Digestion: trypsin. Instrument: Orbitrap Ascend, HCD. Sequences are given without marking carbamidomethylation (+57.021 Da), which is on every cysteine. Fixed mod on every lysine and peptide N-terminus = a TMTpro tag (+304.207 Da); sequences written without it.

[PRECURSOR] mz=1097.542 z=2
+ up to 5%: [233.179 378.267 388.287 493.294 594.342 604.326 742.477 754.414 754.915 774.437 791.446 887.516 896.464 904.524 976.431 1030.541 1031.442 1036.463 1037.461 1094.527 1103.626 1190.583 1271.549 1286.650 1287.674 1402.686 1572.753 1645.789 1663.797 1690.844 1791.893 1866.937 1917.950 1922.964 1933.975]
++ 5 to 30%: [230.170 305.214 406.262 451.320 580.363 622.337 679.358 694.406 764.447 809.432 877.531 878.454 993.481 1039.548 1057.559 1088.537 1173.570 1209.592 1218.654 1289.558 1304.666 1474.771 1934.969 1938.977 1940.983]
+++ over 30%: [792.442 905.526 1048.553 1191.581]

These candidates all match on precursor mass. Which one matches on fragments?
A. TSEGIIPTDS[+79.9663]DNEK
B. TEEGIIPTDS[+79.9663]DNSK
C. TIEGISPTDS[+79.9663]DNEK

Answer: A, TSEGIIPTDS[+79.9663]DNEK. Matched b and y fragment ions: 15 for A, 2 for B and 10 for C.

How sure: 99%
Fragment annotation: {"p-H3PO4^2": 1048.553, "b6": 905.526, "y8-H3PO4": 1191.581, "b5": 792.442, "y8": 1289.558, "b4": 679.358, "y3": 694.406, "a5": 764.447, "y1": 451.320, "y9-H3PO4": 1304.666, "b3": 622.337, "b1": 406.262, "y5-H3PO4": 878.454, "b9": 1218.654, "whole tag": 305.214, "y6-H3PO4": 993.481, "p-H2O^2": 1088.537, "y11-H3PO4": 1474.771, "y4": 809.432, "a6": 877.531, "y2": 580.363, "y8-H2O": 1271.549, "y5": 976.431, "b2": 493.294, "y13-H3PO4": 1690.844, "b6-H2O": 887.516, "y7-H3PO4": 1094.527, "b13-H3PO4": 1645.789, "a3": 594.342, "b8": 1103.626, "b10-H3PO4": 1287.674, "y11": 1572.753, "b3-H2O": 604.326, "b5-H2O": 774.437, "a1": 378.267}